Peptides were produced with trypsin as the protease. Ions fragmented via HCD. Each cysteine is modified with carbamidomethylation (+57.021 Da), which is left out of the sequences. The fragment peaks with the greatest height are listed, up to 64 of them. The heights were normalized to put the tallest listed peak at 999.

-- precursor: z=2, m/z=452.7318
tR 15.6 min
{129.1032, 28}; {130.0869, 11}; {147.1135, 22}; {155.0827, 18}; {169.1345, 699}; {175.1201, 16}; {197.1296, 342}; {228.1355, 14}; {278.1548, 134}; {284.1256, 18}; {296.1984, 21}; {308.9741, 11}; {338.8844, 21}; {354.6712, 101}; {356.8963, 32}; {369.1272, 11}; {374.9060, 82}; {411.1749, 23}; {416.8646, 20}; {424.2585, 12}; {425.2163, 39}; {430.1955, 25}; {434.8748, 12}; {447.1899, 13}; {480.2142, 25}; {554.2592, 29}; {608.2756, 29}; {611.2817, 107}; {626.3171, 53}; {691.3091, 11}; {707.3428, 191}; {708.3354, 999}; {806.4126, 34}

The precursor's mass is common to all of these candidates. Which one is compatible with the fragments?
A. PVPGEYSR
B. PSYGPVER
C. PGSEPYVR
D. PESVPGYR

Option A: PVPGEYSR.

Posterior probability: 99%
Labelled peaks: y6 (708.3354) | a2 (169.1345) | b2 (197.1296) | y5 (611.2817) | y6++ (354.6712) | y3 (425.2163) | y4 (554.2592) | internal PGE (284.1256) | internal PG (155.0827) | y1 (175.1201) | internal PGEY (447.1899) | y6-NH3 (691.3091)